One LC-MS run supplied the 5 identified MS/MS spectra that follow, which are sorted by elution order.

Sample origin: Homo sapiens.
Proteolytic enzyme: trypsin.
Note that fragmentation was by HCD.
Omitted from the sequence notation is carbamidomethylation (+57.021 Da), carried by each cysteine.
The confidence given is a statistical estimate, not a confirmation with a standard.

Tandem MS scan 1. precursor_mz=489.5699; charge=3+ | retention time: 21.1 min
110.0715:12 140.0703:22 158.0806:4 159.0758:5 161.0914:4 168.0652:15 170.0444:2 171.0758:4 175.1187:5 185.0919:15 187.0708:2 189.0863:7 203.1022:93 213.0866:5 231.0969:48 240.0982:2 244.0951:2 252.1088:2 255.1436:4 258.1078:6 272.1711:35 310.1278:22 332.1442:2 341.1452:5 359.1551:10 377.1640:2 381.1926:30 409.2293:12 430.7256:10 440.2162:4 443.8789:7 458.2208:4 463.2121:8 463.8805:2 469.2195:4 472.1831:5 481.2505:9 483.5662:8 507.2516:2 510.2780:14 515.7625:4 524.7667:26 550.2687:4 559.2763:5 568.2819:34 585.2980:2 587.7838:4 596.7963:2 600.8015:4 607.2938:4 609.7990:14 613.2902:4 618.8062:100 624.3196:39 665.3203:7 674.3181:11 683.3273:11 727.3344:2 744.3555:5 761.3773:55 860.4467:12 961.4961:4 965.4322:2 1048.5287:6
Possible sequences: {"TETSSTVHNTHPR": 0.99}
Modifications: none
Cleavages seen: 12 of 12
Order not shown by the fragments: none
Fragment assignments: 175.1187 -> y1 +R, 272.1711 -> y2 +P, 409.2293 -> y3 +H, 510.2780 -> y4 +T, 624.3196 -> y5 +N, 761.3773 -> y6 +H, 381.1926 -> y6^2, 860.4467 -> y7 +V, 430.7256 -> y7^2, 961.4961 -> y8 +T, 481.2505 -> y8^2, 1048.5287 -> y9 +S, 524.7667 -> y9^2, 568.2819 -> y10^2 +S, 618.8062 -> y11^2 +T, 683.3273 -> y12^2 +E, 231.0969 -> b2 +TE, 332.1442 -> b3 +T, 255.1436 -> y2-NH3, 607.2938 -> y5-NH3, 744.3555 -> y6-NH3, 515.7625 -> y9-H2O^2, 559.2763 -> y10-H2O^2, 609.7990 -> y11-H2O^2, 674.3181 -> y12-H2O^2, 213.0866 -> b2-H2O, 203.1022 -> a2, 483.5662 -> precursor-H2O^3, 161.0914 -> int TS-CO, 171.0758 -> int TS-H2O, 189.0863 -> int TS, 252.1088 -> int HN, 377.1640 -> int TSST, 110.0715 -> imm. H

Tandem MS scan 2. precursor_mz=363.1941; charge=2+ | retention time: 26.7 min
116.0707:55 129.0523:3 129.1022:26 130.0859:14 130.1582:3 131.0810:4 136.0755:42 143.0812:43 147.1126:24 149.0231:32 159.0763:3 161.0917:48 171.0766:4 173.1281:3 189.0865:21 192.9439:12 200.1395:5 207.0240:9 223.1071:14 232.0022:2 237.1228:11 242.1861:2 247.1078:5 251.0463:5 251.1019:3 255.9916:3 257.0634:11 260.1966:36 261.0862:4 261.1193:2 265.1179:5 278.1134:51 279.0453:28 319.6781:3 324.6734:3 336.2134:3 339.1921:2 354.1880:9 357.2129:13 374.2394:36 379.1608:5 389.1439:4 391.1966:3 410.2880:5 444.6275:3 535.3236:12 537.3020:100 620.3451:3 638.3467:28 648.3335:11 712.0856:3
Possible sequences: {"STYNLK": 0.99}
Modifications: none
Cleavages seen: 5 of 5
Order not shown by the fragments: none
Fragment assignments: 147.1126 -> y1 +K, 260.1966 -> y2 +L, 374.2394 -> y3 +N, 537.3020 -> y4 +Y, 638.3467 -> y5 +T, 319.6781 -> y5^2, 189.0865 -> b2 +ST, 129.1022 -> y1-H2O, 130.0859 -> y1-NH3, 242.1861 -> y2-H2O, 357.2129 -> y3-NH3, 620.3451 -> y5-H2O, 171.0766 -> b2-H2O, 161.0917 -> a2, 354.1880 -> precursor-H2O^2, 237.1228 -> int TY-CO, 247.1078 -> int TY-H2O, 265.1179 -> int TY, 278.1134 -> int YN, 379.1608 -> int TYN, 391.1966 -> int YNL, 136.0755 -> imm. Y

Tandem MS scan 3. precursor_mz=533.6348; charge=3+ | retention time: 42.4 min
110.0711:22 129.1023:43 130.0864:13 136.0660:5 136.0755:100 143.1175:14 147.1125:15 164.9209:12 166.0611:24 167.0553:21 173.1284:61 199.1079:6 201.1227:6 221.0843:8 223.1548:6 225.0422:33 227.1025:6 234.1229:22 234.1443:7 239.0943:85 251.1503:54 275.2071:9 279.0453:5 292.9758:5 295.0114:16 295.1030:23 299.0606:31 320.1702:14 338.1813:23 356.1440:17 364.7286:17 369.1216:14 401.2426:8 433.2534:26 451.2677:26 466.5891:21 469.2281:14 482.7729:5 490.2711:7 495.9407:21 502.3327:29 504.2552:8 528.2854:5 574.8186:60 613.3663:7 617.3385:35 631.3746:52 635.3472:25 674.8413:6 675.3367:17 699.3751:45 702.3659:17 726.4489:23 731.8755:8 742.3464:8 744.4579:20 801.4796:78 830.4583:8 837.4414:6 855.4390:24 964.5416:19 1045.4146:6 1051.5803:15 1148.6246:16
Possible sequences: {"IHSLPSYGLENLKK": 0.99}
Modifications: none
Cleavages seen: 12 of 13
Order not shown by the fragments: N11-L12
Fragment assignments: 147.1125 -> y1 +K, 275.2071 -> y2 +K, 502.3327 -> y4 +NL, 631.3746 -> y5 +E, 744.4579 -> y6 +L, 801.4796 -> y7 +G, 401.2426 -> y7^2, 964.5416 -> y8 +Y, 482.7729 -> y8^2, 1051.5803 -> y9 +S, 1148.6246 -> y10 +P, 574.8186 -> y10^2, 495.9407 -> y13^3 +HSL, 251.1503 -> b2 +IH, 338.1813 -> b3 +S, 451.2677 -> b4 +L, 635.3472 -> b6 +PS, 855.4390 -> b8 +YG, 129.1023 -> y1-H2O, 130.0864 -> y1-NH3, 613.3663 -> y5-H2O, 726.4489 -> y6-H2O, 320.1702 -> b3-H2O, 433.2534 -> b4-H2O, 617.3385 -> b6-H2O, 223.1548 -> a2, 173.1284 -> int SL-CO, 201.1227 -> int SL, 110.0711 -> imm. H, 136.0755 -> imm. Y

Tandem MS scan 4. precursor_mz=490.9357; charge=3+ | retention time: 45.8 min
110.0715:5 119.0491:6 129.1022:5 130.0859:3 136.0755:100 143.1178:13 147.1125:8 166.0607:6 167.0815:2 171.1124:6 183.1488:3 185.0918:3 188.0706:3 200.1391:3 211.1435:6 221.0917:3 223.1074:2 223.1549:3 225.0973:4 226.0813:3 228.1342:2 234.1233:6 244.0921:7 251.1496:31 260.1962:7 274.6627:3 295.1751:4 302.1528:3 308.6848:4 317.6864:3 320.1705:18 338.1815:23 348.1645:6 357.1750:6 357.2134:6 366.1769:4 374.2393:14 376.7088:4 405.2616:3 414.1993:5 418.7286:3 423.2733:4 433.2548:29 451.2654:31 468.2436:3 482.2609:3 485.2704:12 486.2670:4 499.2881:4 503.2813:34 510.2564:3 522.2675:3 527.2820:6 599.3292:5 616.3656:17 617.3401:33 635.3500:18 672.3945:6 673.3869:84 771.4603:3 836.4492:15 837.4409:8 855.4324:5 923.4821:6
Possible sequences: {"IHSLPSYGLENLK": 0.99}
Modifications: none
Cleavages seen: 11 of 12
Order not shown by the fragments: I1-H2
Fragment assignments: 147.1125 -> y1 +K, 260.1962 -> y2 +L, 374.2393 -> y3 +N, 503.2813 -> y4 +E, 616.3656 -> y5 +L, 308.6848 -> y5^2, 673.3869 -> y6 +G, 836.4492 -> y7 +Y, 418.7286 -> y7^2, 923.4821 -> y8 +S, 251.1496 -> b2 +IH, 338.1815 -> b3 +S, 451.2654 -> b4 +L, 274.6627 -> b5^2 +P, 635.3500 -> b6 +S, 855.4324 -> b8 +YG, 129.1022 -> y1-H2O, 130.0859 -> y1-NH3, 357.2134 -> y3-NH3, 485.2704 -> y4-H2O, 320.1705 -> b3-H2O, 433.2548 -> b4-H2O, 617.3401 -> b6-H2O, 223.1549 -> a2, 423.2733 -> a4, 143.1178 -> int GL-CO, 167.0815 -> int PS-H2O, 171.1124 -> int GL, 183.1488 -> int LP-CO, 185.0918 -> int PS, 200.1391 -> int NL-CO, 211.1435 -> int LP, 221.0917 -> int YG, 225.0973 -> int HS, 226.0813 -> int EN-H2O, 228.1342 -> int NL, 244.0921 -> int EN, 357.1750 -> int LEN, 414.1993 -> int GLEN, 110.0715 -> imm. H, 136.0755 -> imm. Y

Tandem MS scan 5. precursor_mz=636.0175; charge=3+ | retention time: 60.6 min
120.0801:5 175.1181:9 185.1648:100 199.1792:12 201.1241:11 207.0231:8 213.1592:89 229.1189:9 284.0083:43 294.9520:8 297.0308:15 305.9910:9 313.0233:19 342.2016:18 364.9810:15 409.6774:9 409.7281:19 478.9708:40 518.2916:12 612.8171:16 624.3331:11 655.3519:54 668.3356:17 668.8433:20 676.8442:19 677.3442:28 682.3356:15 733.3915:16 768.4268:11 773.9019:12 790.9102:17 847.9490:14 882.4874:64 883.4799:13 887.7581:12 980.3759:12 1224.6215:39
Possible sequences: {"VLLDIQDNINIHTIER": 0.99}
Modifications: none
Cleavages seen: 10 of 15
Order not shown by the fragments: V1-L2, D7-I9, T13-E15
Fragment assignments: 175.1181 -> y1 +R, 518.2916 -> y4 +TIE, 655.3519 -> y5 +H, 768.4268 -> y6 +I, 882.4874 -> y7 +N, 1224.6215 -> y10 +DNI, 612.8171 -> y10^2, 676.8442 -> y11^2 +Q, 733.3915 -> y12^2 +I, 790.9102 -> y13^2 +D, 213.1592 -> b2 +VL, 668.3356 -> y11-NH3^2, 185.1648 -> a2, 201.1241 -> int LD-CO, 229.1189 -> int LD, 342.2016 -> int LLD, 668.8433 -> y11-NH3^2 isotope, 677.3442 -> y11^2 isotope